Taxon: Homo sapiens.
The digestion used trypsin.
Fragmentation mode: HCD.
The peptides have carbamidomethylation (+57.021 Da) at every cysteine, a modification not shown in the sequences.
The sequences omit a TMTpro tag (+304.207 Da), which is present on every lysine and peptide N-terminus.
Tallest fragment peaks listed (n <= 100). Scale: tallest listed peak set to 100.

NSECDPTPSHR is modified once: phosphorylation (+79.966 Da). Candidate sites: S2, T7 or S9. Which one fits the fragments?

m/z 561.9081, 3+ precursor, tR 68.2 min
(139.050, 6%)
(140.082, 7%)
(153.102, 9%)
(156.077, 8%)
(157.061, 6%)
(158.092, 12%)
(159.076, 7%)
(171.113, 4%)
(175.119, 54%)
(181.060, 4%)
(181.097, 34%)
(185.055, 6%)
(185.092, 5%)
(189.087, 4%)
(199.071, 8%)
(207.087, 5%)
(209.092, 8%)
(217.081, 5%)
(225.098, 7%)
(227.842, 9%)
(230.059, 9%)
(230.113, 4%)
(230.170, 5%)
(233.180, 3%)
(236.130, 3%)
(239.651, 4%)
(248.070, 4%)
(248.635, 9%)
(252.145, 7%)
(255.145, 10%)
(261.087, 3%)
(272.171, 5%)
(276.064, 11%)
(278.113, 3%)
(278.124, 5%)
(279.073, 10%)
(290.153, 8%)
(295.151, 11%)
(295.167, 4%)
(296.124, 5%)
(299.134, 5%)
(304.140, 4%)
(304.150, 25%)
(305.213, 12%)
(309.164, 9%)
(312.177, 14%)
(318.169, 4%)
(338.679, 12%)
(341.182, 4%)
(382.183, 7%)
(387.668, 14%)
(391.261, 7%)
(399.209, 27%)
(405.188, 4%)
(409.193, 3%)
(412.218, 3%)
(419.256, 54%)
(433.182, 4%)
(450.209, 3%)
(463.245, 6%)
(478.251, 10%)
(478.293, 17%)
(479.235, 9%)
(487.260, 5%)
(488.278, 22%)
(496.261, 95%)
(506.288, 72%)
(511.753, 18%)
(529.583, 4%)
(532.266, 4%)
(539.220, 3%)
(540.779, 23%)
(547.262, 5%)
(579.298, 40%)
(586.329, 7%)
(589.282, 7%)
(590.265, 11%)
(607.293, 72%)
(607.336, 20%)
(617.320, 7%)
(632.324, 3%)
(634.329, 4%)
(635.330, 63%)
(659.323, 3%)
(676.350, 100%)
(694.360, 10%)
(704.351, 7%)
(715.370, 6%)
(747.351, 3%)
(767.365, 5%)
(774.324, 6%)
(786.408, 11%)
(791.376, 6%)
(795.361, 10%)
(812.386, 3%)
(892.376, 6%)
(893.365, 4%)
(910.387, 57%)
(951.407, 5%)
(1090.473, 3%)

There is a fit between y(4)^2+ at 248.635, y(3) at 399.209 and y(4) at 496.261 and T7, and none between y(4)^2+ at 248.635, y(3) at 399.209 and y(4) at 496.261 and S9. The modification must be on T7, not on S2, to fit b(2) at 506.288, b(3) at 635.330 and b(5) at 910.387. The modification is on T7: NSECDPT(+79.97)PSHR.

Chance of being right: 99%
Assignments:
175.119 y(1)
312.177 y(2)
399.209 y(3)
496.261 y(4)
248.635 y(4)^2+
774.324 y(6)
387.668 y(6)^2+
419.256 b(1)
506.288 b(2)
635.330 b(3)
795.361 b(4)
910.387 b(5)
158.092 y(1)-NH3
295.151 y(2)-NH3
382.183 y(3)-NH3
478.251 y(4)-H2O
479.235 y(4)-NH3
579.298 y(5)-H3PO4
290.153 y(5)-H3PO4^2+
676.350 y(6)-H3PO4
338.679 y(6)-H3PO4^2+
791.376 y(7)-H3PO4
951.407 y(8)-H3PO4
488.278 b(2)-H2O
617.320 b(3)-H2O
892.376 b(5)-H2O
893.365 b(5)-NH3
1090.473 b(7)-H3PO4
391.261 a(1)
478.293 a(2)
607.336 a(3)
767.365 a(4)
185.092 PS internal
189.087 SE-CO internal
199.071 SE-H2O internal
207.087 SH-H2O internal
217.081 SE internal
225.098 SH internal
248.070 CD-CO internal
276.064 CD internal
279.073 PT(+79.97) internal
305.213 tag ion